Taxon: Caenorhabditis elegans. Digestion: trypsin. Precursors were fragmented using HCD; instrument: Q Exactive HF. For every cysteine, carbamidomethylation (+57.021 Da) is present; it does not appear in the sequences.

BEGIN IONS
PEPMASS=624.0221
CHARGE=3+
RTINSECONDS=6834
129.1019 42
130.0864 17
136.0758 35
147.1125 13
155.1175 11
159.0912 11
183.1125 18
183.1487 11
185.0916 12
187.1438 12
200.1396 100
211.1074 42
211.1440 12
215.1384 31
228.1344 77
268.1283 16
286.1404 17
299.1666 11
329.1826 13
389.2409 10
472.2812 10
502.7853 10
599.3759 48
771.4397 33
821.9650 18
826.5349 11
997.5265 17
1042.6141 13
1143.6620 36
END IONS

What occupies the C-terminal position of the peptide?
Lysine, symbol K.

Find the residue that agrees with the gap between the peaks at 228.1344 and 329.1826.
Observed 101.0482, residue mass 101.0477, matched to threonine (T).

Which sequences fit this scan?
NLTPSTLTSEVKPLLEK (99%)

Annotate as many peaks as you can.
147.1125 y1 | 389.2409 y3 | 599.3759 y5 | 826.5349 y7 | 1042.6141 y9 | 1143.6620 y10 | 771.4397 y14++ | 821.9650 y15++ | 228.1344 b2 | 329.1826 b3 | 129.1019 y1-H2O | 130.0864 y1-NH3 | 211.1074 b2-NH3 | 200.1396 a2 | 183.1487 internal PL-CO | 185.0916 internal PS | 187.1438 internal LT-CO | 211.1440 internal PL | 215.1384 internal LT | 268.1283 internal TPS-H2O | 286.1404 internal TPS

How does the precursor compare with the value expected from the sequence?
The m/z calculates to 624.0226, so the error is -0.8 ppm.

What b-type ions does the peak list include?
b2 and b3.

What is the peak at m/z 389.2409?
m/z 389.2409 is due to y3, that is, the last 3 residues (LEK), charge 1+.

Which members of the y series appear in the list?
y1, y3, y5, y7, y9, y10, y14 and y15.